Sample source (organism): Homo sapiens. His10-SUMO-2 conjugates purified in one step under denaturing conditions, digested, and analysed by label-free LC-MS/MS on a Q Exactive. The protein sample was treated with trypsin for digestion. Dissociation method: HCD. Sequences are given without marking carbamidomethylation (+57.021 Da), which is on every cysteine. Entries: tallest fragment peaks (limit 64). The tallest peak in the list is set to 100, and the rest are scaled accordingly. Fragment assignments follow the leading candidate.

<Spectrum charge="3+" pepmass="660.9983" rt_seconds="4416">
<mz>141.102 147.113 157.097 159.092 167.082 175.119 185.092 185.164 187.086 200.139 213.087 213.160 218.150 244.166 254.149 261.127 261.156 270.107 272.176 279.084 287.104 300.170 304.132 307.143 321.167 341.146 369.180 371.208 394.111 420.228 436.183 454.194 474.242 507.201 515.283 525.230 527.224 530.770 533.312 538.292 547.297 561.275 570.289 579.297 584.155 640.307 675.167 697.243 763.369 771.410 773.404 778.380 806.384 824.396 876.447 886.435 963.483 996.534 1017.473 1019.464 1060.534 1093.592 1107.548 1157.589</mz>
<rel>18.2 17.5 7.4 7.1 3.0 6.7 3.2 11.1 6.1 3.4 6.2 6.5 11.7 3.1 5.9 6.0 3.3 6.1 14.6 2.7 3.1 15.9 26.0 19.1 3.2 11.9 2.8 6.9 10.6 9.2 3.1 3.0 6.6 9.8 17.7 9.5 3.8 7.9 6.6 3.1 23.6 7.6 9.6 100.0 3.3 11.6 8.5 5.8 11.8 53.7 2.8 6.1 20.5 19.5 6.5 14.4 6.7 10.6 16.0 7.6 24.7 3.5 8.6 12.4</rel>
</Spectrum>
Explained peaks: y1+ +K (147.113); y2+ +A (218.150); y5+ +PAE (515.283); y7+ +TM[Oxidation] (763.369); y8+ +L (876.447); y9+ +S (963.483); y10+ +P (1060.534); y10++ (530.770); y11+ +P (1157.589); y11++ (579.297); y17+++ (561.275); b2+ +LW (300.170); b3+ +A (371.208); b6+ +GPD (640.307); b8+ +PS (824.396); y2-H2O+ (200.139); y10-CH4SO+ (996.534); y11-CH4SO+ (1093.592); y11-CH4SO++ (547.297); y11-H2O++ (570.289); b8-H2O+ (806.384); a2+ (272.176); internal PS-CO (157.097); internal PS-H2O (167.082); internal PS (185.092); internal PD (213.087); internal GPD (270.107); internal AGPD (341.146); internal SPPS (369.180); imm W (159.092)
Candidate: LWAGPDPSPPSLTM[Oxidation]PAEAK
Conf.: 99%
Mods: oxidation on M14; Mass error: +3.4 ppm; Bond coverage: 11 of 18; Source protein: Zinc finger protein 462 (ZNF462, Q96JM2); Position in protein: 1349-1367; Order not fixed by the main ion series: L1-W2, G4-D6, P7-S8, T13-M14, P15-E17